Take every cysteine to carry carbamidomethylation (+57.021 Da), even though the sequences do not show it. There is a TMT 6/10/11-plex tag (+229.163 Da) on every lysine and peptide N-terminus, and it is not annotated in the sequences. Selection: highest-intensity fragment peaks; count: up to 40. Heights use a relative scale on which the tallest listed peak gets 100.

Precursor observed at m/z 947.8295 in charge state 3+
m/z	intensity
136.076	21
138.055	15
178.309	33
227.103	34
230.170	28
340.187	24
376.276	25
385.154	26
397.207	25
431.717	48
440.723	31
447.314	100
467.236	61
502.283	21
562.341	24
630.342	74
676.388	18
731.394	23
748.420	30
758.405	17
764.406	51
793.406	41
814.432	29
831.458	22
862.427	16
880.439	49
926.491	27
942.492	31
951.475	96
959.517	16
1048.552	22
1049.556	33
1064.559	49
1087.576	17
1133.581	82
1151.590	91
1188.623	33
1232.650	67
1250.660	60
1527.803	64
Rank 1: GSQQYSALSVPELTQQM(ox)WDAK 65% or GSQQYSALSVP(ox)ELTQQMWDAK 15% or GSQQYSALSVPELQTQM(ox)WDAK 10%
Peaks accounted for under the best match:
ion	m/z
y1	376.276
y2	447.314
y3	562.341
y4	748.420
b3	502.283
b4	630.342
b5	793.406
b6	880.439
b7	951.475
b8	1064.559
b9	1151.590
b10	1250.660
y4-17	731.394
y5-64	831.458
y6-64	959.517
y7-64	1087.576
y8-64	1188.623
y11-64	1527.803
b6-18	862.427
b9-18	1133.581
b10-18	1232.650
precursor-64(3+)	926.491
int PE	227.103
int PEL	340.187
imm(Y)	136.076
tag ion	230.170

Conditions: This sample is of Arabidopsis thaliana origin. Sample details: strain: Col-4; material: seedlings; genotype: wild type; medium: half-strength Murashige and Skoog, 1% sucrose, agar; fraction: 5. Cleavage enzyme: trypsin. Spectra were acquired by HCD fragmentation; the instrument was Orbitrap Fusion Lumos.